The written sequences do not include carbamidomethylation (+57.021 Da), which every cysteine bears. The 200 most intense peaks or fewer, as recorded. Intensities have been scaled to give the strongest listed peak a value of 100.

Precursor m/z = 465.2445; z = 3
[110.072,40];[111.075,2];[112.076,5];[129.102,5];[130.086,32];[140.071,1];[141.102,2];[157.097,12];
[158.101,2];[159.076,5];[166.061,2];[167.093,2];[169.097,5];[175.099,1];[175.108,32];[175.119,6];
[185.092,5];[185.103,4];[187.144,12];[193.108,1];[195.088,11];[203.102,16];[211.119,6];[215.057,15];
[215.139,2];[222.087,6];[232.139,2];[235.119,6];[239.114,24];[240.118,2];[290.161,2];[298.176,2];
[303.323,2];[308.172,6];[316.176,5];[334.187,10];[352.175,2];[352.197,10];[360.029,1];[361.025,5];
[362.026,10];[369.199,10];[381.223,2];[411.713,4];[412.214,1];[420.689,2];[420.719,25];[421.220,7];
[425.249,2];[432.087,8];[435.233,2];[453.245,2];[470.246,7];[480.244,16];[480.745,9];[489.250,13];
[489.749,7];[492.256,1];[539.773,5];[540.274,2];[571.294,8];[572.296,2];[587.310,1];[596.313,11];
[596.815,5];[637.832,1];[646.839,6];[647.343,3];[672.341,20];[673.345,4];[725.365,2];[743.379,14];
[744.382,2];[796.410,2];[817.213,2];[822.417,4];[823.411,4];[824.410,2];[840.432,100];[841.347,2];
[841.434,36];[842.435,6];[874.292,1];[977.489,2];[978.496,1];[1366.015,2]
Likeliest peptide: TTITHPATTTHGR
Probability: 99%
Mods: none; Molecular formula: C58H96N20O20; Monoisotopic mass: 1392.7110 Da; Intensity explained: 79%; Order not shown by the fragments: none
Annotated peaks: 840.432 = y8, 110.072 = H immonium, 841.434 = y8 iso1, 175.108 = a2, 420.719 = y8++, 239.114 = int(TH), 672.341 = y6, 203.102 = b2, 480.244 = y9-H2O++, 743.379 = y7, 489.250 = y9++, 187.144 = int(TI-CO), 596.313 = y11++, 195.088 = int(HG), 352.197 = int(ITH), 334.187 = int(ITH-H2O), 369.199 = y3, 480.745 = y9-H2O++ iso1, 571.294 = y5, 489.749 = y9++ iso1, 421.220 = y8++ iso1, 470.246 = y4, 235.119 = int(HP), 842.435 = y8 iso2, 646.839 = y12++, 175.119 = y1, 211.119 = int(TH-CO), 539.773 = y10++, 185.092 = b2-H2O, 596.815 = y11++ iso1, 169.097 = int(PA), 823.411 = y8-NH3, 822.417 = y8-H2O, 185.103 = y3++, 673.345 = y6 iso1, 411.713 = y8-H2O++, 647.343 = y12++ iso1, 744.382 = y7 iso1, 453.245 = int(TITH), 298.176 = b3-H2O, 215.139 = int(TI), 977.489 = y9, 167.093 = int(HG-CO), 232.139 = y2, 141.102 = int(PA-CO), 725.365 = y7-H2O, 572.296 = y5 iso1, 540.274 = y10++ iso1, 240.118 = int(TH) iso1, 111.075 = H immonium iso1, 352.175 = y3-NH3, 824.410 = y8-NH3 iso1, 978.496 = y9 iso1, 587.310 = y11-H2O++, 637.832 = y12-H2O++, 412.214 = y8-H2O++ iso1

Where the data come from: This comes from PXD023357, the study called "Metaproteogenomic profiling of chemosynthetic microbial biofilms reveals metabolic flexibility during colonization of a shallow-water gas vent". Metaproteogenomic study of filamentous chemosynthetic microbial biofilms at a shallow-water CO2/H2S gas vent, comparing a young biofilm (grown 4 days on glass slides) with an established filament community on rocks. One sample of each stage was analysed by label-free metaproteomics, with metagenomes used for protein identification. The protease used was trypsin.